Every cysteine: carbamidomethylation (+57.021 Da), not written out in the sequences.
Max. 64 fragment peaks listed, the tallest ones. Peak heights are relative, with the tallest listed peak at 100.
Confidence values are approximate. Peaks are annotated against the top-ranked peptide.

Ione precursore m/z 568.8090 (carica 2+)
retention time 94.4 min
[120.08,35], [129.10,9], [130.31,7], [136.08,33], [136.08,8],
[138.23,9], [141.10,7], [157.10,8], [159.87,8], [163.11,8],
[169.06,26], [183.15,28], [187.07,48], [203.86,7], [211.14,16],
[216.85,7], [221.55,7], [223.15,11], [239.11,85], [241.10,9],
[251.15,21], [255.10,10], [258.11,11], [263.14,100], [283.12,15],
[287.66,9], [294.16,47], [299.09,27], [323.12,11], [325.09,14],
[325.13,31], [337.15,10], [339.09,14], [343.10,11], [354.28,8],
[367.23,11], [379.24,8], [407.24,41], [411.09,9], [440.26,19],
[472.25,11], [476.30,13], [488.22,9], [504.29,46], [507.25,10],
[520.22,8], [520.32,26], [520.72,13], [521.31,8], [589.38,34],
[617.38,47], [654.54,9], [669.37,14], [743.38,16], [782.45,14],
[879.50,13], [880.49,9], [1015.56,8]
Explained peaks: y_2 263.14, y_6 669.37, y_7 782.45, y_8 879.50, y_8++ 440.26, y_10++ 504.29, b_2 187.07, b_3 258.11, b_2-H2O 169.06, b_4-H2O 337.15, b_6-H2O 507.25, b_8-H2O 743.38, GVH internal 294.16, LGVH internal 407.24, PLGVHL internal 617.38, immonium F 120.08
Potential peptides:
- EGAPLGVHLPF	confident
PTMs: none
Molecular formula: C54H81N13O14
Theoretical neutral mass: 1135.6026 Da
Error: +0.7 ppm
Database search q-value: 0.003
From protein: Myotonin-protein kinase (DMPK, Q09013)
Position in protein: 390-400
Organism: Homo sapiens
Measured neutral mass: 1135.603 Da
Cleavage: one end was not made by the enzyme

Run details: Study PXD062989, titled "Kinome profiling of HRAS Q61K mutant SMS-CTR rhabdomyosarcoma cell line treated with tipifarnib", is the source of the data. The sample is from Homo sapiens. Recorded for this sample: strain: SMS-CTR; material: rhabdomyosarcoma cell line; genotype: HRAS Q61K mutant; extract: multiplexed kinase inhibitor bead enrichment. Protein cleavage by trypsin. Acquisition details: instrument Q Exactive HF, fragmentation HCD.